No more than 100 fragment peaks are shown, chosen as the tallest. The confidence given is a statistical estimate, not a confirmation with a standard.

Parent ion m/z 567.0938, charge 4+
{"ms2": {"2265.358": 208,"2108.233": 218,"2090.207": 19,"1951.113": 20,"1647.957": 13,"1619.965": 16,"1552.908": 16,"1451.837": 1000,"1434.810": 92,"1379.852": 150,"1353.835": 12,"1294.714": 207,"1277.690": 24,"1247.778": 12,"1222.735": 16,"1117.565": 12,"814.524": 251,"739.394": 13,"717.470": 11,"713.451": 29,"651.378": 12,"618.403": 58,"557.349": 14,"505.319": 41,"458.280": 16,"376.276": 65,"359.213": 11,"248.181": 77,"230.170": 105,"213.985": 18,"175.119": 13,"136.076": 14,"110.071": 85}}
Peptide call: [TMT6plex]-EVVRHEK[TMT6plex]DPVLEK[TMT6plex]
Confidence in the match: very high
Other contenders: none in contention
Modifications: a TMT 6/10/11-plex tag on the N-terminus, a TMT 6/10/11-plex tag on K7 and a TMT 6/10/11-plex tag on K13
Error: -0.0 ppm
Share of listed intensity explained: 71%
Bonds covered: 9 of 12
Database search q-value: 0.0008
From protein: Envoplakin (EVPL, Q92817)
Residues: 1316-1328
Species: Homo sapiens
Measured neutral mass: 2264.346 Da
Fragment ions: 376.276 y1+; 505.319 y2+; 618.403 y3+; 717.470 y4+; 814.524 y5+; 1552.908 y9+; 359.213 b1+; 458.280 b2+; 557.349 b3+; 713.451 b4+; 1451.837 b8+; 1647.957 b10+; 1434.810 b8-NH3+; 1619.965 a10+; 2265.358 precursor+; 739.394 int. HEK[TMT6plex]D; 110.071 immonium H; 230.170 intact tag

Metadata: The origin of the sample is Homo sapiens. The sample: material: esophageal biopsy; multiplexed: Barrett's esophagus, paired adjacent normal and non-Barrett's control biopsies. Proteolytic enzyme: trypsin. The data come from Q Exactive HF-X. Processing: isotope clusters collapsed and converted to charge 1; other peaks left as measured.